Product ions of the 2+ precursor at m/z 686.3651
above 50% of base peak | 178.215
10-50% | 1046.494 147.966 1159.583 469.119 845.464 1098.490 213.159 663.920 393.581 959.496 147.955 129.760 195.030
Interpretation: VLIGENEK[+114.0429]AER [0.60]; alternatively other [0.40]
Observed mass: 1370.716 Da
Ion assignments: 213.159 b2; 1046.494 y8; 1159.583 y9

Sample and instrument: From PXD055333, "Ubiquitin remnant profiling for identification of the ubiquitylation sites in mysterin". The sample was taken from Homo sapiens. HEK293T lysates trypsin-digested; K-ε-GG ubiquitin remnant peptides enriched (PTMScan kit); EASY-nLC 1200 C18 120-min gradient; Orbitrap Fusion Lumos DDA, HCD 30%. Conditions of this sample: strain: HEK293T; material: cells; genotype: mysterin RING finger and ATPase mutant (H4014N/K2426A/K2775A) overexpression; extract: K-ε-GG ubiquitin remnant peptide enrichment. Enzyme: trypsin. The measurements used Orbitrap Fusion Lumos as the mass spectrometer and HCD for fragmentation.